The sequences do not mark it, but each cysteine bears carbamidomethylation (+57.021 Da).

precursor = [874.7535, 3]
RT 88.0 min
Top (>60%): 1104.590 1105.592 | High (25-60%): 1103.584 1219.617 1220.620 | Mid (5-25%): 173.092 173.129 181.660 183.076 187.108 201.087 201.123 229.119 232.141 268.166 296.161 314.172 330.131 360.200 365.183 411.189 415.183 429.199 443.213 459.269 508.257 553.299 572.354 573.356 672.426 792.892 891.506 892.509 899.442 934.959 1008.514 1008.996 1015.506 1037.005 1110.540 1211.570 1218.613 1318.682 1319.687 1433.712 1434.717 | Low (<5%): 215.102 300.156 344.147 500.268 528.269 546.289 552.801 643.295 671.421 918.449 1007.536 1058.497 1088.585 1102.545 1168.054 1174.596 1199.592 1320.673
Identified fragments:
y5 546.289
y9 918.449
y10 1015.506
y10++ 508.257
y11 1102.545
y12 1199.592
y15++ 792.892
y17++ 899.442
y18++ 934.959
y20++ 1037.005
y21++ 1110.540
y22++ 1168.054
y23++ 1211.570
b2 201.123
a2 173.129
Rank 1: SLSDFGFANVDRNPSPGSLDEAQAK
Est. probability: 99%
Chemical formula: C112H172N32O41 | Explained intensity: 19% | Protein match: Uncharacterized HIT-like protein Rv0759c (Rv0759c, P9WML3) | Protein positions: 100-124 | Organism: Mycobacterium tuberculosis | Observed mass: 2621.239 Da | Residues whose order the peaks leave open: S1-L2, G6-F7, N9-V10, D11-N13, G17-D20, E21-K25
Likely interfering peptide: EAIDVDPDGYVLVQGR (2+), giving b2 201.087, y2 232.141, b3 314.172, y3 360.200, b4 429.199, y4 459.269, b5 528.269, y5 572.354, b6 643.295, y6 671.421, y8 891.506, y10 1103.584, y11 1218.613

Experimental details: The sample material stems from Mycobacterium tuberculosis H37Rv. Protease used: trypsin. Analysis was carried out on Orbitrap Eclipse.